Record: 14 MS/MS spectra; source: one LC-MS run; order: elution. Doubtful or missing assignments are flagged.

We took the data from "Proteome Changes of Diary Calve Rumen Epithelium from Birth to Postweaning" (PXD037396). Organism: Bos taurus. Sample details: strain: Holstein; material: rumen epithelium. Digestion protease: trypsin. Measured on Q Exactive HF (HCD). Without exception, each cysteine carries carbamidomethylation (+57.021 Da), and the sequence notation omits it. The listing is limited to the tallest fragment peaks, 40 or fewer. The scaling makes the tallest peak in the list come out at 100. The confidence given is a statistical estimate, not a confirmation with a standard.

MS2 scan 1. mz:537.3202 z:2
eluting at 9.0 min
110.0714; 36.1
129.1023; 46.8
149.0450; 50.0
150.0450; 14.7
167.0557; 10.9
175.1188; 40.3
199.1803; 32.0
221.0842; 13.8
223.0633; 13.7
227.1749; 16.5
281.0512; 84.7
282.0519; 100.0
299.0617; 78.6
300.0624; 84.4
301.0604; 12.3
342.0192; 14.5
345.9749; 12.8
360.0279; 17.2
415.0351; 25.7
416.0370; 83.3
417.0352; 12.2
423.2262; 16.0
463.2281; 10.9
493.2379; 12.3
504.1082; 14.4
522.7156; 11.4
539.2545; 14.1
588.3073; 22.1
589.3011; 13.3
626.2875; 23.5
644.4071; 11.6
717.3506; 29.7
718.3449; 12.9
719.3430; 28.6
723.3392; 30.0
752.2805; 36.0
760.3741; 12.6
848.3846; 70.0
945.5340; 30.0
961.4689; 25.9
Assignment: KSDVILDRK
Estimated probability: 0.75
Could also be: KVILTTQDR 0.05; none of these 0.20
Precursor neutral mass: 1072.626 Da
Identified fragments under the best match: y1-H2O (129.1023), y5 (644.4071), y8 (945.5340)
Apparently also in the isolation window: DRDYSDHPSGGSYR (3+), giving y1 (175.1188), y5 (539.2545), y6 (626.2875), y7 (723.3392), b6 (752.2805)

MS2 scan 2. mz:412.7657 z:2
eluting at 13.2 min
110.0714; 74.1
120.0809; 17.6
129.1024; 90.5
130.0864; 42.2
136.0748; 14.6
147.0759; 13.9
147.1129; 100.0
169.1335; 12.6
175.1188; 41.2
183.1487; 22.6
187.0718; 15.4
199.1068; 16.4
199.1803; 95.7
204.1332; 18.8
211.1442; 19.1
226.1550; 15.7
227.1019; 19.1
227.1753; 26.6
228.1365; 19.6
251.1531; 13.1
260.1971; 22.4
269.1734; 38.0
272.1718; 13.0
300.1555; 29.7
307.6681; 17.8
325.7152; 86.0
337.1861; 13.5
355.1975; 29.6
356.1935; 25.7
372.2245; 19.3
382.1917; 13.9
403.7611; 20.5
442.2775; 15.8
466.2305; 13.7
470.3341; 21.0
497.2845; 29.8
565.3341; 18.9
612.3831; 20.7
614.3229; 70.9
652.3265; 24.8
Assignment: TGVPPLLK
Estimated probability: 0.90
Calculated mass: 823.5167 Da | Precursor error: +0.1 ppm | Intensity explained: 29% | Cleavages seen: 3 of 7 | Taxon: Bos taurus | Precursor neutral mass: 823.517 Da
Identified fragments: y1-H2O (129.1024), y1-NH3 (130.0864), y1 (147.1129), y2 (260.1971), b4-H2O (337.1861), b4 (355.1975), p-H2O²⁺ (403.7611), y4 (470.3341), b6 (565.3341)

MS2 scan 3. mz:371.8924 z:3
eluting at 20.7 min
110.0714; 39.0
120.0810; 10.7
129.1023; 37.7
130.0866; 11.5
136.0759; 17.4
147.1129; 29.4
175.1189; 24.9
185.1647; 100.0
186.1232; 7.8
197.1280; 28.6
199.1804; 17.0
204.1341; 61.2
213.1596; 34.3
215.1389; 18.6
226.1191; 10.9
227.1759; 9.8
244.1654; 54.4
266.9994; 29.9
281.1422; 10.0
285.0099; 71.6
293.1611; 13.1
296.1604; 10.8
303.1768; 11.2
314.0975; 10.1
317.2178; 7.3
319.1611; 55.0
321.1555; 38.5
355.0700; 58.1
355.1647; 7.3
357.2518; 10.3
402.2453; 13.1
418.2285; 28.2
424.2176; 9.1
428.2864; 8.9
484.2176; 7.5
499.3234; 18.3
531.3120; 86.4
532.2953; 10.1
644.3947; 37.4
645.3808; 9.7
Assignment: LDKELLVQR
Estimated probability: 0.90
Calculated mass: 1112.6554 Da | Precursor error: +0.0 ppm | Intensity explained: 5% | Cleavages seen: 3 of 8 | Taxon: Bos taurus | Precursor neutral mass: 1112.655 Da
Identified fragments: y1 (175.1189), y2 (303.1768), y3 (402.2453)

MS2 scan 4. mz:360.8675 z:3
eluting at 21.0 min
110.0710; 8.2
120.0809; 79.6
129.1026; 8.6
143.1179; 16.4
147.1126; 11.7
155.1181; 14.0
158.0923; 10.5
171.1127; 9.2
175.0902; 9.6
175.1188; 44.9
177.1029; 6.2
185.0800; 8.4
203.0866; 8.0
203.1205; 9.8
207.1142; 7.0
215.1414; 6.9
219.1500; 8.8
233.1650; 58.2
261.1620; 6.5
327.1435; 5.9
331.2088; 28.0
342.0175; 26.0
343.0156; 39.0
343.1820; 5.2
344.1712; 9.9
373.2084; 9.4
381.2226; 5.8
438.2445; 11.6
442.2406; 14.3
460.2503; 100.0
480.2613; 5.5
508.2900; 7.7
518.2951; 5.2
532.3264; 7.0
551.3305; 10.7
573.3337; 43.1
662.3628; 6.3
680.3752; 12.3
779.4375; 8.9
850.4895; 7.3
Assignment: VMAVELGPHK
Estimated probability: 0.90
Calculated mass: 1079.5798 Da | Precursor error: +0.8 ppm | Intensity explained: 14% | Cleavages seen: 7 of 9 | Taxon: Bos taurus | Precursor neutral mass: 1079.581 Da
Identified fragments: Imm-H (110.0710), y1-H2O (129.1026), y1 (147.1126), a2 (203.1205), y3 (381.2226), y4 (438.2445), y5 (551.3305), y6-H2O (662.3628), y6 (680.3752), y7 (779.4375), y8 (850.4895)

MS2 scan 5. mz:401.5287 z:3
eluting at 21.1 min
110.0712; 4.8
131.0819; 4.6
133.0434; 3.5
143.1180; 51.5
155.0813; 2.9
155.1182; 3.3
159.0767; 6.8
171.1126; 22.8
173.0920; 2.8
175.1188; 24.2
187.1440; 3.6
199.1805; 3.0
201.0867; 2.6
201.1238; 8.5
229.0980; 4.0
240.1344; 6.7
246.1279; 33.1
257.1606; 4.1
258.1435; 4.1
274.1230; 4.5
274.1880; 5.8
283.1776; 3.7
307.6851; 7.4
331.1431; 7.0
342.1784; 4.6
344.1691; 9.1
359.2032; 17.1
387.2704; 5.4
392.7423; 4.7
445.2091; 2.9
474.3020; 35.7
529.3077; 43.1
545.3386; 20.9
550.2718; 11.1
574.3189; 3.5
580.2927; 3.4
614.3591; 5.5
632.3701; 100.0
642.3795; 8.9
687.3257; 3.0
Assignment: EALMAHGFGNR
Estimated probability: 0.90
Calculated mass: 1201.5662 Da | Precursor error: -1.6 ppm | Intensity explained: 12% | Cleavages seen: 5 of 10 | Taxon: Bos taurus | Precursor neutral mass: 1201.564 Da
Identified fragments: Imm-H (110.0712), a2 (173.0920), y1 (175.1188), b2 (201.0867), y6²⁺ (344.1691), b4 (445.2091), y5 (550.2718), y6 (687.3257)

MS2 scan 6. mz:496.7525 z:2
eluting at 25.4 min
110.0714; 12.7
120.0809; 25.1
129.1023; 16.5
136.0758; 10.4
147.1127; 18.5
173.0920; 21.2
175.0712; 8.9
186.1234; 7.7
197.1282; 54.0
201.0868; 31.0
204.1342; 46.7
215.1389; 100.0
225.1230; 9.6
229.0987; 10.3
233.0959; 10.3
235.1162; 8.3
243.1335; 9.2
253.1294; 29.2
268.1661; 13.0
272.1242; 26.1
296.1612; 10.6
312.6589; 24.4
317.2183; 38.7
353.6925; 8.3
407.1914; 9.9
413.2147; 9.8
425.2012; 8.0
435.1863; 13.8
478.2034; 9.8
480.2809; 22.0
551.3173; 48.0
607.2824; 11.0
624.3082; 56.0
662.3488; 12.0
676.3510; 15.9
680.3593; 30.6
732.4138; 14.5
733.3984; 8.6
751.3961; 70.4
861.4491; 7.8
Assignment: MELEETIK
Estimated probability: 0.90
Calculated mass: 991.4896 Da | Precursor error: +0.9 ppm | Intensity explained: 8% | Cleavages seen: 3 of 7 | Taxon: Bos taurus | Precursor neutral mass: 991.490 Da
Identified fragments: y1-H2O (129.1023), y1 (147.1127), a2 (233.0959), y6 (732.4138), y7 (861.4491)
Apparently also in the isolation window: EIAEAYLGK (2+), giving y2 (204.1342), b2 (243.1335), y3 (317.2183), y4 (480.2809), y5 (551.3173), y6 (680.3593), y7 (751.3961)

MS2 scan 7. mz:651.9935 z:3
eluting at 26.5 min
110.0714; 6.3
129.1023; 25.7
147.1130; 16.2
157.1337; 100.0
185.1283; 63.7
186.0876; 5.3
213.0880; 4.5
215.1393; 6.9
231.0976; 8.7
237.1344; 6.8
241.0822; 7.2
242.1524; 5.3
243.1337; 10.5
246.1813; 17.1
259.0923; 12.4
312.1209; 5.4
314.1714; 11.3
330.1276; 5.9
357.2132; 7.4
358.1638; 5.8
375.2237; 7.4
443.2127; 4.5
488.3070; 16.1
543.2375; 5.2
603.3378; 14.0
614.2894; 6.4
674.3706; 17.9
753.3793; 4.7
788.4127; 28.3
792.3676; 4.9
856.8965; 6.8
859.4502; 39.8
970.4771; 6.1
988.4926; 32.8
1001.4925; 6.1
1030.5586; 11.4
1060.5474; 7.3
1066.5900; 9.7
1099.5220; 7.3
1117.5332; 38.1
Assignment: LKETEDELDKYSENLK
Estimated probability: 0.90
Calculated mass: 1952.9579 Da | Precursor error: +0.4 ppm | Intensity explained: 11% | Cleavages seen: 4 of 15 | Taxon: Bos taurus | Precursor neutral mass: 1952.959 Da
Identified fragments: y1-H2O (129.1023), y1 (147.1130), y3-NH3 (357.2132), y6 (753.3793), y13²⁺ (792.3676), y14²⁺ (856.8965)

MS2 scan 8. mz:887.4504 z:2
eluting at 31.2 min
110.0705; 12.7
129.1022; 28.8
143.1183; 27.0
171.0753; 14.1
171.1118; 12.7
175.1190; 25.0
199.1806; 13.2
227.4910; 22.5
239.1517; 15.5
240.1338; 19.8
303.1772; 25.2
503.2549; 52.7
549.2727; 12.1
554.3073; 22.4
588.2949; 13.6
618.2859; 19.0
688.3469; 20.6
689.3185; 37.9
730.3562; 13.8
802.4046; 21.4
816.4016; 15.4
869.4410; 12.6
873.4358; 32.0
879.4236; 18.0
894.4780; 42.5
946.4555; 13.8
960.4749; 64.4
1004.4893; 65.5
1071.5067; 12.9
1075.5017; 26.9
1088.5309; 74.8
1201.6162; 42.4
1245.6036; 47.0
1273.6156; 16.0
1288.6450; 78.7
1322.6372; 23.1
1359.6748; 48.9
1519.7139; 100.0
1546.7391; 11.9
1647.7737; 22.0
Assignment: KQCATLQAAIADAEQR
Estimated probability: 0.90
Calculated mass: 1772.8839 Da | Precursor error: +1.3 ppm | Intensity explained: 21% | Cleavages seen: 7 of 15 | Taxon: Bos taurus | Precursor neutral mass: 1772.886 Da
Identified fragments: y1 (175.1190), b2-H2O (239.1517), b2-NH3 (240.1338), y2 (303.1772), y4 (503.2549), y5 (618.2859), y6 (689.3185), y7 (802.4046), y8 (873.4358)

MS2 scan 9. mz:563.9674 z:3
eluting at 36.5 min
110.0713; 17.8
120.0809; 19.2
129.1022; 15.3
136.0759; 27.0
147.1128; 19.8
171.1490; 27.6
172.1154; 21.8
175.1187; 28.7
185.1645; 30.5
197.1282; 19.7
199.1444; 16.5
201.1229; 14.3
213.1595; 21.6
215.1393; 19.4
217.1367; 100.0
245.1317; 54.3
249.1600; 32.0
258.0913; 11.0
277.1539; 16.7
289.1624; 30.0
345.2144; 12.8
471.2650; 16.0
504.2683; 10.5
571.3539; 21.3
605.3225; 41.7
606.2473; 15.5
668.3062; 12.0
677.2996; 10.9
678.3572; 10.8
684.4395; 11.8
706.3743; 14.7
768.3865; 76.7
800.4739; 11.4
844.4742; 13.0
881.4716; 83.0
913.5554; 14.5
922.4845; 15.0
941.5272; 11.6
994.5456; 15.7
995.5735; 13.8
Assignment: YLVVVTDGHPLEGYK
Estimated probability: 0.60
Could also be: none of these 0.40
Precursor neutral mass: 1688.880 Da
Identified fragments: Imm-H (110.0713), y1-H2O (129.1022), Imm-Y (136.0759), y1 (147.1128), a2 (249.1600), b2 (277.1539), y6 (706.3743)
Apparently also in the isolation window: VSPCLPVLSR (2+), giving y1 (175.1187), y5 (571.3539), y6 (684.4395), y7 (844.4742), y8 (941.5272)

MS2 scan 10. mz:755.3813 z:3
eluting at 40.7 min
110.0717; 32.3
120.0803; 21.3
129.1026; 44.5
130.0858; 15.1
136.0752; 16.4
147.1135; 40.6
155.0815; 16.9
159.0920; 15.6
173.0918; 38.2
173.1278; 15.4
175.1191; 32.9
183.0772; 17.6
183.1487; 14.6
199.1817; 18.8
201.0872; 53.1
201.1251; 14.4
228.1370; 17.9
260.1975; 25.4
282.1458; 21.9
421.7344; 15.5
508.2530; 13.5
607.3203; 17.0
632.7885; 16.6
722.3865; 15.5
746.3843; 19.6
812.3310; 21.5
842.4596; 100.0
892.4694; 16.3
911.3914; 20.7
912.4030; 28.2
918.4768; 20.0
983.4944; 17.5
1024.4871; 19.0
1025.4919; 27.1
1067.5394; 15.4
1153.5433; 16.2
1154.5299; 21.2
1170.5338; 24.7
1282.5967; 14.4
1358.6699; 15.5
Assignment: EAVEGALHVQECVPENLELK
Estimated probability: 0.90
Calculated mass: 2263.1154 Da | Precursor error: +2.9 ppm | Intensity explained: 48% | Cleavages seen: 6 of 19 | Taxon: Bos taurus | Precursor neutral mass: 2263.122 Da
Identified fragments: Imm-H (110.0717), y1-H2O (129.1026), y1-NH3 (130.0858), y1 (147.1135), a2 (173.0918), b2-H2O (183.0772), b2 (201.0872), internal VQ (228.1370), y2 (260.1975), b3-H2O (282.1458), y7²⁺ (421.7344), y7 (842.4596), y16²⁺ (918.4768), y11 (1358.6699)

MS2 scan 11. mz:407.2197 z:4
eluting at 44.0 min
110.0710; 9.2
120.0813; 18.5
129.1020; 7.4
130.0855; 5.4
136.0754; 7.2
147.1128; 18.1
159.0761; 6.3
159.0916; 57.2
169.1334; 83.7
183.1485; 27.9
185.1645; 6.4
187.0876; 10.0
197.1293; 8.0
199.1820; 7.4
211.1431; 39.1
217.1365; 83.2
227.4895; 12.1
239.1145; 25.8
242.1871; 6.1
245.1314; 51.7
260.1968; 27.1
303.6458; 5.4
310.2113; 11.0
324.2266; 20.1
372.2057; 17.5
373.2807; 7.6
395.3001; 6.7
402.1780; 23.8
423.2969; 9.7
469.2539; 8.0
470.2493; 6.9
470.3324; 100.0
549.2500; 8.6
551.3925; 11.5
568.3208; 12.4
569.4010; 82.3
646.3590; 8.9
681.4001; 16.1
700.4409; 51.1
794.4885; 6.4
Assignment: THYFWPLLVGHQK
Estimated probability: 0.99
Calculated mass: 1624.8514 Da | Precursor error: -1.1 ppm | Intensity explained: 27% | Cleavages seen: 8 of 12 | Taxon: Bos taurus | Precursor neutral mass: 1624.850 Da
Identified fragments: Imm-H (110.0710), Imm-F (120.0813), y1-H2O (129.1020), y1-NH3 (130.0855), Imm-Y (136.0754), y1 (147.1128), Imm-W (159.0916), b2 (239.1145), internal PLL (324.2266), b3 (402.1780), internal PLLV (423.2969), y4 (469.2539), b4 (549.2500), y5 (568.3208), y6 (681.4001), y7 (794.4885)

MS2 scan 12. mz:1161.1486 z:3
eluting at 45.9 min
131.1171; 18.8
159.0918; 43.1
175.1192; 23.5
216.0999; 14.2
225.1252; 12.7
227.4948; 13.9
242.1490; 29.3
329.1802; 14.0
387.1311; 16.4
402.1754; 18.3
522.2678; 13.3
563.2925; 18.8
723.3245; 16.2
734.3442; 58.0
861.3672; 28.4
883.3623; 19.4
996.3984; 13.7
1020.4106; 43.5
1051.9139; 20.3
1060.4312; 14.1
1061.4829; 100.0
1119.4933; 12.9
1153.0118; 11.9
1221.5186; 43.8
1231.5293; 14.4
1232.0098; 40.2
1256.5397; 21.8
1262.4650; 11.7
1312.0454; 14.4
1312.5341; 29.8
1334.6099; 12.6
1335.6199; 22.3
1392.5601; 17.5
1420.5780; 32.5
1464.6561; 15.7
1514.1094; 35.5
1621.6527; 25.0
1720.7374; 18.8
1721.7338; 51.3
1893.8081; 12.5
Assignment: LQSGAWGCCPFVQAVCCEDHVHCCPSGFR
Estimated probability: 0.90
Calculated mass: 3480.4137 Da | Precursor error: +2.9 ppm | Intensity explained: 30% | Cleavages seen: 10 of 28 | Taxon: Bos taurus | Precursor neutral mass: 3480.424 Da
Identified fragments: Imm-W (159.0918), y1 (175.1192), internal SGA (216.0999), b2-NH3 (225.1252), b2 (242.1490), b3 (329.1802), internal SGAW (402.1754), y5 (563.2925), y6 (723.3245), y7 (883.3623), b9 (1020.4106), y9 (1119.4933), b21²⁺ (1231.5293), y10 (1256.5397)
Apparently also in the isolation window: GEGWGDPCELCPTEPDEAFR (2+), giving y4 (522.2678), y6 (734.3442), y10 (1221.5186), y11 (1334.6099), y14 (1720.7374)

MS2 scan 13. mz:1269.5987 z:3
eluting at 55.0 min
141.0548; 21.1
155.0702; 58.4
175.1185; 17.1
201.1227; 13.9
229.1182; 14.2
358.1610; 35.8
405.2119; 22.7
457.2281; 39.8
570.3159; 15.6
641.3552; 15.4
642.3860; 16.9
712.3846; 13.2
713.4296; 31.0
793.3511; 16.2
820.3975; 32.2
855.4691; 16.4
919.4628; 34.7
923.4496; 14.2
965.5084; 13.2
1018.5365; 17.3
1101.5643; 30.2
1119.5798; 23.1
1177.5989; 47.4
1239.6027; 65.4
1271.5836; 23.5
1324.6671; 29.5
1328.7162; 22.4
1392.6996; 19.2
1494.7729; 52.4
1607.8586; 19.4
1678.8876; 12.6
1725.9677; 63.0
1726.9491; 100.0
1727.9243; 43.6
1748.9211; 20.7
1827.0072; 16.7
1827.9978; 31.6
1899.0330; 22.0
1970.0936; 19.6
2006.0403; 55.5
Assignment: YTVGLGQTQMGFCSVQEDVNSLCLTVVQQLM[Oxidation]ER
Estimated probability: 0.60
Could also be: none of these 0.40
Precursor neutral mass: 3805.774 Da
Identified fragments: y1 (175.1185), y6 (820.3975), y7-CH4SO (855.4691), y7 (919.4628), y8 (1018.5365), y9-H2O (1101.5643), y9 (1119.5798), y11 (1392.6996)

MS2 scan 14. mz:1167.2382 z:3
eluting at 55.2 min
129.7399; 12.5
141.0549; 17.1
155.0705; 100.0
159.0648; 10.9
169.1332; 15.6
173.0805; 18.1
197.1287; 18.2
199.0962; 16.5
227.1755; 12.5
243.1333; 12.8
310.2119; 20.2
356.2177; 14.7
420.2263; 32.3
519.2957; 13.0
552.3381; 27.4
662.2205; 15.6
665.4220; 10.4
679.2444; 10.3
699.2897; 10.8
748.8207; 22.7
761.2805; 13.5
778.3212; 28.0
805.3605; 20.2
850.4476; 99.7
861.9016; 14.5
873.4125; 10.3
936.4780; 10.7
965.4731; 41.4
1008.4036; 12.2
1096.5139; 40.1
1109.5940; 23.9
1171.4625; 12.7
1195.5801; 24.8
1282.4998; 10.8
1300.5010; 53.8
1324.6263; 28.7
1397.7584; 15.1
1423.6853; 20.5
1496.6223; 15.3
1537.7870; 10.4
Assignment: [Gln->pyro-Glu]-QCDQFVTEYEP[Oxidation]VLIEILVEVMDPSFVCLK
Estimated probability: 0.90
Calculated mass: 3498.6649 Da | Precursor error: +8.0 ppm | Intensity explained: 36% | Cleavages seen: 9 of 28 | Taxon: Bos taurus | Precursor neutral mass: 3498.693 Da
Identified fragments: internal LIE (356.2177), y3 (420.2263), y4 (519.2957), b5 (662.2205), y7 (850.4476), y8 (965.4731), y9 (1096.5139), y10 (1195.5801), y11 (1324.6263), y12 (1423.6853)